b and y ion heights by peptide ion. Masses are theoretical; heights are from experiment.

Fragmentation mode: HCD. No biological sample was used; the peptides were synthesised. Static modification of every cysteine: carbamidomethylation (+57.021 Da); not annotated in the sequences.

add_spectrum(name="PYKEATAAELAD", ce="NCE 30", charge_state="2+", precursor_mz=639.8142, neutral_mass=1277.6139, mz=np.array([134.045,205.082,261.123,318.166,389.218,416.714,481.235,518.261,537.777,573.295,589.298,690.346,761.383,832.420,961.463,1074.547,1181.568]), abundance=np.array([20,57,11,19,8,17,100,13,62,8,11,14,17,28,85,26,8]), assignment=["y_1+","y_2+","b_2+","y_3+","b_3+","b_8++","b_9++","b_4+","b_10++","b_11++","b_5+","b_6+","b_7+","b_8+","b_9+","b_10+","y_11+"])

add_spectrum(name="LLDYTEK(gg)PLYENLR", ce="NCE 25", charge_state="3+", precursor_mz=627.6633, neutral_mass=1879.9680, mz=np.array([175.119,227.175,288.203,342.202,347.680,402.246,452.748,489.251,505.266,531.289,537.777,573.817,594.319,606.313,638.338,688.862,694.352,735.356,770.394,807.436,827.907,884.449,904.489,977.494,1146.627,1187.631,1275.669,1376.717]), abundance=np.array([2,31,1,18,3,6,30,4,3,16,1,21,2,2,9,28,34,3,24,10,89,22,100,9,7,2,3,1]), assignment=["y_1+","b_2+","y_2+","b_3+","y_5++","y_3+","y_7++","b_7++","b_4+","y_4+","b_8++","y_8++","b_9++","b_5+","y_9++","y_10++","y_5+","b_6+","y_11++","y_6+","y_12++","y_13++","y_7+","b_7+","y_8+","b_9+","y_9+","y_10+"])

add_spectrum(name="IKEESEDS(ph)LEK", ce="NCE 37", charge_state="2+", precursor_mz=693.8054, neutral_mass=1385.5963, mz=np.array([147.113,242.186,276.155,371.229,389.239,556.238,637.263,887.339,998.371]), abundance=np.array([100,92,56,57,20,18,23,36,22]), assignment=["y_1+","b_2+","y_2+","b_3+","y_3+","y_4+","y_10++","y_7+","b_8+"])

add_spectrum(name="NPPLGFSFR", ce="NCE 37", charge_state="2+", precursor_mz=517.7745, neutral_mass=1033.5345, mz=np.array([175.119,212.103,309.156,322.187,409.219,412.227,460.753,479.261,556.288,613.309,726.393,823.446]), abundance=np.array([13,5,3,3,6,15,17,2,9,63,42,100]), assignment=["y_1+","b_2+","b_3+","y_2+","y_3+","y_7++","y_8++","b_5+","y_4+","y_5+","y_6+","y_7+"])